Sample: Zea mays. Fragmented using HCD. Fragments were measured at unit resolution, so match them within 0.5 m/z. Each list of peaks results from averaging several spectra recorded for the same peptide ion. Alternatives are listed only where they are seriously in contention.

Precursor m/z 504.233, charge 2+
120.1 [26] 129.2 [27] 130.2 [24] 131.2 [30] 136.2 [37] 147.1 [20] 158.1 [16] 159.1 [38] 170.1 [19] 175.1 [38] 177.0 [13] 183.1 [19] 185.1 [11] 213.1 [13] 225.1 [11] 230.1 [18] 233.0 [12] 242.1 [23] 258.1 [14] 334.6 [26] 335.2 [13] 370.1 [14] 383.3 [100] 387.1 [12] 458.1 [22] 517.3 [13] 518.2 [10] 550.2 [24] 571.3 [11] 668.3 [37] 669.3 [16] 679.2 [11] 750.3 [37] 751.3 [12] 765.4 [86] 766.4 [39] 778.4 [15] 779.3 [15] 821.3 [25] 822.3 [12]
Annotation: y(1) = 175.1, y(3) = 387.1, y(4) = 550.2, y(5) = 679.2, y(6) = 750.3, y(7) = 821.3, b(2) = 258.1, b(4) = 458.1, y(1)-NH3 = 158.1, y(3)-NH3 = 370.1, a(2) = 230.1, immonium Y = 136.2, y(6) isotope = 751.3, y(7) isotope = 822.3
Assignment: WAAEYPDR, near certain
Chemical formula: C46H62N12O14 | Theoretical neutral mass: 1006.4508 Da | Bonds covered: 6 of 7 | Protein: Nitrate reductase [NADH] 1 (NNR1, P17571) | Protein's organism: Zea mays